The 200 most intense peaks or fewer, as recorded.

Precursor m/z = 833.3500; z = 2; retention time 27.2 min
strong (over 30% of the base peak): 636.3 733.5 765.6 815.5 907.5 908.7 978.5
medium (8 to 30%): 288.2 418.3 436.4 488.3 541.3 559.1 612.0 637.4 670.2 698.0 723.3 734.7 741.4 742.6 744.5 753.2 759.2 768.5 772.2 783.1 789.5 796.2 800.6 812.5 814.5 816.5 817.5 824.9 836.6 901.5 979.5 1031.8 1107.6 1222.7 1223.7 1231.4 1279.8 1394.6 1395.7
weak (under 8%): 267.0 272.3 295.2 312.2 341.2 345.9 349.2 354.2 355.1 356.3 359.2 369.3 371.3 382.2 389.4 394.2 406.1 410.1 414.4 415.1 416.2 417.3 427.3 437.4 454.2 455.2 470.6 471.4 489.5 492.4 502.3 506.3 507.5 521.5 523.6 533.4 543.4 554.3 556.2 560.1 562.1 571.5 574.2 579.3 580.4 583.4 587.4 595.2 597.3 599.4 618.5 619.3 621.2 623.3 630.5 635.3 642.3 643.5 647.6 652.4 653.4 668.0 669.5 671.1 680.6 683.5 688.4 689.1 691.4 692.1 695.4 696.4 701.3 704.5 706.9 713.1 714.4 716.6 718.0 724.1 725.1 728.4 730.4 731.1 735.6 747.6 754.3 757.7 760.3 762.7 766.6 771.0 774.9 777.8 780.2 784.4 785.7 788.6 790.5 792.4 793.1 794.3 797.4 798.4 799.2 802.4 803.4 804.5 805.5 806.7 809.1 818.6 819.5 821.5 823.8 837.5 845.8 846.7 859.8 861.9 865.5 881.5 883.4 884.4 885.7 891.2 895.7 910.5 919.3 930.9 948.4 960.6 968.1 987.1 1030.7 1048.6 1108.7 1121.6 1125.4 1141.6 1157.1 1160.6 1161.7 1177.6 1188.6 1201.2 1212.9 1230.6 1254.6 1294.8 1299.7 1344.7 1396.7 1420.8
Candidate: EAAN(deam)GDEAAAEEASTTK
Confidence in the match: almost certain, 98%
PTMs: deamidation on N4; Error: -9.5 ppm; Backbone bonds with an ion: 12 of 16; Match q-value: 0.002; Species: Homo sapiens; Order not fixed by the main ion series: E1-A2, E12-A13, T15-K17
Peak identities: 349.2 y(3), 436.4 y(4), 636.3 y(6), 765.6 y(7), 836.6 y(8), 907.5 y(9), 978.5 y(10), 1107.6 y(11), 1222.7 y(12), 612.0 y(12)^2+, 1279.8 y(13), 1394.6 y(14), 698.0 y(14)^2+, 733.5 y(15)^2+, 559.1 b(6), 759.2 b(8), 901.5 b(10), 418.3 y(4)-H2O, 541.3 b(6)-H2O, 670.2 b(7)-H2O, 741.4 b(8)-H2O, 812.5 b(9)-H2O, 883.4 b(10)-H2O, 637.4 y(6) M+1, 671.1 b(7)-H2O M+1, 760.3 b(8) M+1, 766.6 y(7) M+1, 837.5 y(8) M+1, 908.7 y(9) M+1, 979.5 y(10) M+1, 1108.7 y(11) M+1, 1223.7 y(12) M+1, 1395.7 y(14) M+1

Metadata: Organism: Homo sapiens. Proteins were subjected to digestion with trypsin. Acquisition details: instrument LTQ Orbitrap Velos, fragmentation CID. Fragment tolerance: 0.5 m/z.